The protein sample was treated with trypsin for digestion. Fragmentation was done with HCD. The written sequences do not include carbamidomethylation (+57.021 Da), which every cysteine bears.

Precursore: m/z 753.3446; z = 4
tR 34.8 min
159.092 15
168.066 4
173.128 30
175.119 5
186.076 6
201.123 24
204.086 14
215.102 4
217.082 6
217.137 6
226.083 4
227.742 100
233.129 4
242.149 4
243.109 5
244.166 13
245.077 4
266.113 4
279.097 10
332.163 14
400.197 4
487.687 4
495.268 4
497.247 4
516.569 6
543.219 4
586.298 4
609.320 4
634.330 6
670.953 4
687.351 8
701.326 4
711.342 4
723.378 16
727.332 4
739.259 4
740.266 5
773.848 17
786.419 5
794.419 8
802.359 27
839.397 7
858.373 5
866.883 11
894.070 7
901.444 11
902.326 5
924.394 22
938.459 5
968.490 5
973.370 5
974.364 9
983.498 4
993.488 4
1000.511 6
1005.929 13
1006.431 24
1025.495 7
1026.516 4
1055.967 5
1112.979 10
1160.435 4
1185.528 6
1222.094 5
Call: SIMIQNVDVYDEGPYTCSVQTDNHPK
Confidence: near certain, 99%
Other contenders: nothing close
Modified residues: only the fixed ones
Calculated mass: 3009.3484 Da
Error: +0.3 ppm
Matched intensity: 51%
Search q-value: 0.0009
Specificity: one end was not made by the enzyme
Order taken from the database: S1-I2, I4-N6, P14-T16, T21-D22, N23-H24, P25-K26
Labelled peaks:
  173.128 a2
  201.123 b2
  215.102 internal VD
  217.082 internal TD
  242.149 internal IQ
  243.109 internal QN
  244.166 y2
  245.077 internal DE
  279.097 internal YD
  332.163 b3
  495.268 y4
  670.953 y17(3+)
  687.351 b6
  711.342 y6
  773.848 y13(2+)
  786.419 b7
  802.359 y14(2+)
  839.397 y7
  858.373 y15-NH3(2+)
  866.883 y15(2+)
  901.444 b8
  924.394 y16(2+)
  938.459 y8
  1000.511 b9
  1005.929 y17(2+)
  1006.431 y17(2+) M+1
  1025.495 y9
  1112.979 y19(2+)
  1185.528 y10